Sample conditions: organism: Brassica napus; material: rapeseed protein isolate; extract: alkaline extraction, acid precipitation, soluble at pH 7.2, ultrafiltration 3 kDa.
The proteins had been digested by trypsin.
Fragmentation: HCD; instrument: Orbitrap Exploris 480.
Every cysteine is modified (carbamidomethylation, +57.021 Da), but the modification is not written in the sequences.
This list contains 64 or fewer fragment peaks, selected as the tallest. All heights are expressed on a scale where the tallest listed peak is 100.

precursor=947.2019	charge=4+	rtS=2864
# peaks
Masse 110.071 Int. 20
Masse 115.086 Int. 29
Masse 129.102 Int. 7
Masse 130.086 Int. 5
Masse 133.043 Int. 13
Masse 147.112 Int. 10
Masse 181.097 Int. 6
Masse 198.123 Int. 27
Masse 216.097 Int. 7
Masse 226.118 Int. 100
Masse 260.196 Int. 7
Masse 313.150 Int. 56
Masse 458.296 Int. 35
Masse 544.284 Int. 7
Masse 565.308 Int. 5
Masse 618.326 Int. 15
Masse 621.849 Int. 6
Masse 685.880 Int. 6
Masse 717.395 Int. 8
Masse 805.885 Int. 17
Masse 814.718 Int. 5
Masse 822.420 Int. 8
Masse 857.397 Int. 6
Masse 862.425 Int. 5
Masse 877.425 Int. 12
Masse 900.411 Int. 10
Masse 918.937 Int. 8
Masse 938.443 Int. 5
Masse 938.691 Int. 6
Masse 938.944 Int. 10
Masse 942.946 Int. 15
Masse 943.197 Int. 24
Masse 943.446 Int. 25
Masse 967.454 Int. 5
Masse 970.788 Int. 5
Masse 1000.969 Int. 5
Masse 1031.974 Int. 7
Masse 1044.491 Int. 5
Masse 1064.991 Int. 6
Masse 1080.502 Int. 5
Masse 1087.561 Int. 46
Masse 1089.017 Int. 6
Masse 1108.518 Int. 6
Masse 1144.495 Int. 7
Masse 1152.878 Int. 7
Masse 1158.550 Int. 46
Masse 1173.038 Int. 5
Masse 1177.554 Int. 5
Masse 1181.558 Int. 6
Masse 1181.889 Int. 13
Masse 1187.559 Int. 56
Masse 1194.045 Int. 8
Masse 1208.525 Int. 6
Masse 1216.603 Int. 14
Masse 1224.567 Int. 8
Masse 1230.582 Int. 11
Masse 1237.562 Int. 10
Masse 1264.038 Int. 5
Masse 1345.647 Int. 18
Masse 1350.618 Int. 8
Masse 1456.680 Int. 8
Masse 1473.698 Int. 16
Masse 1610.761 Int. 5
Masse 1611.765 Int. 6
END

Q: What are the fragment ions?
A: 147.112 is y_1 +K; 260.196 is y_2 +L; 458.296 is y_4 +PT; 618.326 is y_5 +C; 717.395 is y_6 +V; 877.425 is y_7 +C; 1087.561 is y_9 +PL; 544.284 is y_9++; 1216.603 is y_10 +E; 1345.647 is y_11 +E; 1473.698 is y_12 +Q; 1610.761 is y_13 +H; 805.885 is y_13++; 862.425 is y_14++ +L; 1144.495 is y_18++; 1208.525 is y_19++ +Q; 1158.550 is y_28+++; 1187.559 is y_29+++ +S; 226.118 is b_2 +PQ; 313.150 is b_3 +S; 822.420 is b_7; 565.308 is b_10++ +PPL; 621.849 is b_11++ +L; 685.880 is b_12++ +Q; 967.454 is b_16++; 1031.974 is b_17++ +E; 857.397 is b_21+++; 900.411 is b_22+++ +E; 129.102 is y_1-H2O; 130.086 is y_1-NH3; 1456.680 is y_12-NH3; 1264.038 is y_20-NH3++; 198.123 is a_2; 942.946 is parent-NH3++++; 216.097 is internal QS; 110.071 is imm. H; 133.043 is imm. C(cam); 943.197 is parent-NH3++++ 13C; 943.446 is parent-NH3++++ 13C2; 1611.765 is y_13 13C

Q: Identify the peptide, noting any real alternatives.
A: PQSPQQRPPLLQQCCN[Deamidated]ELHQEEPLCVCPTLK 90%; alternatively PQSPQQRPPLLQQ[Deamidated]CCNELHQEEPLCVCPTLK 5%